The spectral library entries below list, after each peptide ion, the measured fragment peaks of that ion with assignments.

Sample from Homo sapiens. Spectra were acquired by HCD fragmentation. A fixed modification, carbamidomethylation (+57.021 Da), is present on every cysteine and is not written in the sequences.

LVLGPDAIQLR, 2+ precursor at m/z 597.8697
MZ 110.073 INT 44
MZ 120.082 INT 235
MZ 127.088 INT 27 <int(GP-CO)>
MZ 129.104 INT 121
MZ 130.088 INT 26
MZ 136.077 INT 85
MZ 147.114 INT 54
MZ 155.083 INT 29 <int(GP)>
MZ 159.093 INT 51
MZ 169.135 INT 33
MZ 171.115 INT 45 <int(LG)>
MZ 173.130 INT 110
MZ 175.121 INT 94 <y1>
MZ 185.167 INT 710 <a2>
MZ 197.130 INT 39
MZ 199.183 INT 43
MZ 201.125 INT 50
MZ 213.089 INT 58 <int(PD)>
MZ 213.162 INT 625 <b2>
MZ 227.177 INT 26
MZ 228.137 INT 64
MZ 244.167 INT 42
MZ 270.111 INT 49 <int(GPD)>
MZ 270.184 INT 48 <int(VLG)>
MZ 284.199 INT 32
MZ 288.205 INT 51 <y2>
MZ 294.184 INT 42
MZ 299.176 INT 43
MZ 320.126 INT 36
MZ 326.247 INT 33 <b3>
MZ 341.150 INT 41 <int(GPDA)>
MZ 365.222 INT 30
MZ 373.191 INT 26
MZ 383.269 INT 32 <b4>
MZ 406.739 INT 698 <y7^2>
MZ 416.266 INT 102 <y3>
MZ 426.242 INT 45 <y8-H2O^2>
MZ 435.249 INT 155 <y8^2>
MZ 454.234 INT 35
MZ 454.977 INT 37
MZ 491.794 INT 114 <y9^2>
MZ 516.252 INT 33
MZ 521.313 INT 60
MZ 526.303 INT 28
MZ 529.351 INT 148 <y4>
MZ 567.317 INT 26
MZ 592.353 INT 118
MZ 600.388 INT 308 <y5>
MZ 659.348 INT 27
MZ 660.371 INT 30
MZ 691.421 INT 105
MZ 715.418 INT 185 <y6>
MZ 770.380 INT 33
MZ 773.387 INT 59
MZ 804.512 INT 54
MZ 812.470 INT 529 <y7>
MZ 852.480 INT 43
MZ 852.859 INT 25
MZ 869.492 INT 1000 <y8>
MZ 886.474 INT 40
MZ 982.577 INT 858 <y9>
MZ 984.596 INT 69
MZ 985.486 INT 29
MZ 1081.641 INT 28 <y10>
Assignment confidence: 99%

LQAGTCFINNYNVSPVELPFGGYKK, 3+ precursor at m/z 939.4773
MZ 120.081 INT 119 <imm F>
MZ 129.102 INT 70 <y1-H2O>
MZ 131.118 INT 406
MZ 136.076 INT 227 <imm Y>
MZ 169.133 INT 111 <int(PV-CO)>
MZ 197.129 INT 107 <int(PV)>
MZ 208.097 INT 68
MZ 211.145 INT 64 <int(LP)>
MZ 214.119 INT 66 <int(NV)>
MZ 214.155 INT 85 <a2>
MZ 225.123 INT 256 <b2-NH3>
MZ 242.150 INT 1000 <b2>
MZ 256.128 INT 60
MZ 277.118 INT 53
MZ 278.114 INT 55 <int(NY)>
MZ 313.187 INT 233 <b3>
MZ 326.171 INT 134 <int(PVE)>
MZ 392.152 INT 63
MZ 413.206 INT 67 <int(SPVE)>
MZ 439.255 INT 53 <int(PVEL)>
MZ 468.240 INT 163
MZ 506.192 INT 60
MZ 552.312 INT 76 <y5>
MZ 605.265 INT 76
MZ 617.845 INT 317 <y11^2>
MZ 642.292 INT 57
MZ 650.324 INT 93
MZ 661.361 INT 213 <y12^2>
MZ 748.355 INT 63
MZ 778.343 INT 58
MZ 796.435 INT 760 <y7>
MZ 837.426 INT 92
MZ 880.420 INT 54
MZ 891.436 INT 113 <b8>
MZ 909.522 INT 224 <y8>
MZ 935.476 INT 562
MZ 963.495 INT 155 <y17^2>
MZ 978.529 INT 53
MZ 1013.506 INT 54
MZ 1020.044 INT 89 <y18^2>
MZ 1038.563 INT 231 <y9>
MZ 1093.567 INT 83 <y19^2>
MZ 1103.549 INT 69
MZ 1119.534 INT 100 <b10>
MZ 1120.518 INT 69
MZ 1128.532 INT 55
MZ 1129.538 INT 55
MZ 1135.543 INT 173
MZ 1137.640 INT 88 <y10>
MZ 1160.525 INT 56
MZ 1162.608 INT 157
MZ 1173.590 INT 127 <y20^2>
MZ 1215.584 INT 54 <y21-NH3^2>
MZ 1224.600 INT 94
MZ 1234.686 INT 784 <y11>
MZ 1244.650 INT 60
MZ 1252.622 INT 169 <y22^2>
MZ 1254.576 INT 100
MZ 1260.609 INT 59
MZ 1279.630 INT 144 <y23-NH3^2>
MZ 1288.148 INT 459 <y23^2>
MZ 1321.716 INT 574 <y12>
MZ 1420.789 INT 106 <y13>
MZ 1534.826 INT 140 <y14>
Assignment confidence: 99%

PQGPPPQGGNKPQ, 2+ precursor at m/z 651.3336
MZ 101.071 INT 44 <imm Q>
MZ 110.072 INT 134
MZ 115.087 INT 234
MZ 116.071 INT 44
MZ 127.087 INT 149 <int(GP-CO)>
MZ 129.066 INT 45 <y1-H2O>
MZ 129.102 INT 175
MZ 136.076 INT 72
MZ 147.076 INT 124 <y1>
MZ 147.113 INT 70
MZ 155.081 INT 152 <int(GP)>
MZ 175.119 INT 163
MZ 192.921 INT 141
MZ 198.124 INT 251 <a2>
MZ 226.119 INT 702 <b2>
MZ 227.103 INT 58 <y2-NH3>
MZ 244.129 INT 1000 <y2>
MZ 252.134 INT 54 <int(GPP)>
MZ 266.110 INT 76 <b3-NH3>
MZ 266.127 INT 72
MZ 283.140 INT 389 <b3>
MZ 311.135 INT 141
MZ 322.187 INT 130
MZ 363.166 INT 50 <b4-NH3>
MZ 363.198 INT 103
MZ 372.224 INT 83 <y3>
MZ 380.193 INT 145 <b4>
MZ 460.218 INT 53 <b5-NH3>
MZ 461.740 INT 355 <y9^2>
MZ 477.245 INT 119 <b5>
MZ 510.267 INT 547 <y10^2>
MZ 538.778 INT 181 <y11^2>
MZ 543.288 INT 71 <y5>
MZ 553.255 INT 95
MZ 582.301 INT 102 <int(PQGGNK)>
MZ 587.311 INT 65
MZ 593.801 INT 122
MZ 600.310 INT 175 <y6>
MZ 602.806 INT 55 <y12^2>
MZ 607.799 INT 138
MZ 618.794 INT 44
MZ 624.328 INT 63
MZ 633.819 INT 97
MZ 635.299 INT 51
MZ 642.278 INT 177
MZ 642.822 INT 127 <p-NH3^2>
MZ 679.352 INT 171
MZ 702.358 INT 72 <b7>
MZ 759.378 INT 63 <b8>
MZ 776.404 INT 135
MZ 816.400 INT 40 <b9>
MZ 825.420 INT 391 <y8>
MZ 833.427 INT 195
MZ 844.307 INT 50
MZ 905.448 INT 40 <y9-NH3>
MZ 922.475 INT 604 <y9>
MZ 930.443 INT 64 <b10>
MZ 953.394 INT 50
MZ 966.463 INT 43
MZ 1019.527 INT 358 <y10>
MZ 1041.516 INT 74 <b11-NH3>
MZ 1058.536 INT 229 <b11>
MZ 1076.548 INT 877 <y11>
MZ 1187.579 INT 50 <y12-NH3>
Assignment confidence: 99%